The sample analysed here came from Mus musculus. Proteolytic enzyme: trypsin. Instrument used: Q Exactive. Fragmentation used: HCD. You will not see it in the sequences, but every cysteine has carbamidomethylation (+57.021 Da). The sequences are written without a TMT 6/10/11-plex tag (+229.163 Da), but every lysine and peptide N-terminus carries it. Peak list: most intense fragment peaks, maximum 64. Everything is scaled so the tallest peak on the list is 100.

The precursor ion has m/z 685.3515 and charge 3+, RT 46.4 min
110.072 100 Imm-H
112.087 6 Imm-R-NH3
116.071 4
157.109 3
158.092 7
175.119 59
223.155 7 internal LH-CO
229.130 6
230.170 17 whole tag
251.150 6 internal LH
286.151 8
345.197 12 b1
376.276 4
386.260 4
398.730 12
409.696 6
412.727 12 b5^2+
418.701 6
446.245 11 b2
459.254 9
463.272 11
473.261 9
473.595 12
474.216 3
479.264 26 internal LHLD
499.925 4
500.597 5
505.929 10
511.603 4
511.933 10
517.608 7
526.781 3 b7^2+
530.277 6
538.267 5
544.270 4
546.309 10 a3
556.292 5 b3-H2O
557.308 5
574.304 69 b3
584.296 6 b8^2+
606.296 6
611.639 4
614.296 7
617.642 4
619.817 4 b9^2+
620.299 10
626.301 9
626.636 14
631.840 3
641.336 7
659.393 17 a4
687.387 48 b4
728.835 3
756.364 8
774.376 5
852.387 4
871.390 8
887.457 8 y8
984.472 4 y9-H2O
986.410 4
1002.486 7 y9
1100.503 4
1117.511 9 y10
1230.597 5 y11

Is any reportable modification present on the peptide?
No, none.

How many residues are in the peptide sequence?
16 residues long.

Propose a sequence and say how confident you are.
DTQLHLDDALRGQDDL (prob. 99%)

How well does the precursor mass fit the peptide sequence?
Referenced to the computed m/z of 685.3499, the error is +2.3 ppm.

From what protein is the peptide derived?
Myosin-4 (Myh4, Q5SX39), residues 1656 to 1671.

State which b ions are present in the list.
b1, b2, b3, b4, b5, b7, b8 and b9.

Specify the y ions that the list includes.
y8, y9, y10 and y11.